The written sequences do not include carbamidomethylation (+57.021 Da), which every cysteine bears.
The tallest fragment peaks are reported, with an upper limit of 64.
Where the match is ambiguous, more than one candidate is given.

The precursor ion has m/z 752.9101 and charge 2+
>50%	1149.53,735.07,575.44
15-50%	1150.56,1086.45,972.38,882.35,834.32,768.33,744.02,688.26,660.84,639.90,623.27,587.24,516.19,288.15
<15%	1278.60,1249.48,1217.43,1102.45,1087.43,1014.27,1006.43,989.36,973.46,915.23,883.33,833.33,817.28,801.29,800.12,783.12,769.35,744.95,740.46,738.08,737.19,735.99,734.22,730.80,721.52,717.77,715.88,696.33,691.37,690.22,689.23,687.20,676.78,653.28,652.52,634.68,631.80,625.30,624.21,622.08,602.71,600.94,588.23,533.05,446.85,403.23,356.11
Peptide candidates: {"ALAYNGNLTALDLR": "99%"}
Modified residues: none
Calculated mass: 1503.8045 Da
Error: +0.7 ppm
Bond coverage: 11 of 13
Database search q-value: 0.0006
Protein's organism: Escherichia coli
Measured neutral mass: 1503.806 Da
What each peak is:
mz,ion
288.15,y2
403.23,y3
516.19,y4
587.24,y5
688.26,y6
801.29,y7
972.38,y9
1086.45,y10
1249.48,y11
625.30,y11²⁺
660.84,y12²⁺
717.77,y13²⁺
533.05,b5
817.28,b8
989.36,b10
1102.45,b11
1217.43,b12
687.20,b7-NH3
744.02,prec-H2O²⁺
588.23,y5 M+1
689.23,y6 M+1
973.46,y9 M+1
1087.43,y10 M+1

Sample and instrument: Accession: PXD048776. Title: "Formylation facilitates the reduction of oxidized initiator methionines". The sample analysed here came from Escherichia coli. Sample details: method: C18 nanoLC, Orbitrap Fusion Lumos, positive mode, DDA CID. Proteins were digested with trypsin. Fragmented by CID. Fragment tolerance: 0.5 m/z.